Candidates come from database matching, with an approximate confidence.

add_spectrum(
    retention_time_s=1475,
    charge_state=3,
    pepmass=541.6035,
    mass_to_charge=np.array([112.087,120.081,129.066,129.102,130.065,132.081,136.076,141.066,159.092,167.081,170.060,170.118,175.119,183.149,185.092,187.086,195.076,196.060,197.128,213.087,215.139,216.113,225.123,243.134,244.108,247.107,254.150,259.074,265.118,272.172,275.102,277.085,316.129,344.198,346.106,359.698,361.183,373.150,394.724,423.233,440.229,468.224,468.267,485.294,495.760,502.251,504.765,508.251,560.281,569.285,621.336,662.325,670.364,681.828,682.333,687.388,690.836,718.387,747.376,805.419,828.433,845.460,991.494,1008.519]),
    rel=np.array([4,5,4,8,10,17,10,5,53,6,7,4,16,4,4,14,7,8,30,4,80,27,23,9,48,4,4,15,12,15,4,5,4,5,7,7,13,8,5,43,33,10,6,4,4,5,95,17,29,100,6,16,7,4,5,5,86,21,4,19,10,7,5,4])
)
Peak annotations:
m/z 175.12: y1 +R
m/z 272.17: y2 +P
m/z 485.29: y4 +GR
m/z 687.39: y6 +TT
m/z 344.20: y6²⁺
m/z 394.72: y7²⁺ +T
m/z 845.46: y8 +G
m/z 423.23: y8²⁺
m/z 1008.52: y9 +Y
m/z 504.77: y9²⁺
m/z 569.29: y10²⁺ +E
m/z 662.33: y11²⁺ +W
m/z 690.84: y12²⁺ +G
m/z 747.38: y13²⁺ +L
m/z 243.13: b2 +EL
m/z 468.27: y4-NH3
m/z 670.36: y6-NH3
m/z 828.43: y8-NH3
m/z 991.49: y9-NH3
m/z 495.76: y9-H2O²⁺
m/z 560.28: y10-H2O²⁺
m/z 681.83: y12-H2O²⁺
m/z 225.12: b2-H2O
m/z 468.22: b4-H2O
m/z 215.14: a2
m/z 216.11: internal GW-CO
m/z 244.11: internal GW
m/z 316.13: internal WE
m/z 373.15: internal GWE
m/z 112.09: imm. R-NH3
m/z 136.08: imm. Y
m/z 159.09: imm. W
m/z 682.33: y12-H2O²⁺+i
Candidate: ELGWEYGTTTGRPR
Posterior probability: 0.99
Could also be: n/a
PTMs: none | Formula: C71H107N21O23 | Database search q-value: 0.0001 | Measured neutral mass: 1621.789 Da

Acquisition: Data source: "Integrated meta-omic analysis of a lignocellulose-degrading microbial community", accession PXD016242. The sample: organism: SEM1b microbial consortium (Ruminiclostridium thermocellum, Coprothermobacter proteolyticus, Methanothermobacter thermautotrophicus and others); material: cells from culture; medium: spruce cellulose medium; time: 23 h. Proteolysis: trypsin. Peptides were fragmented with HCD and the spectra were recorded on Q Exactive.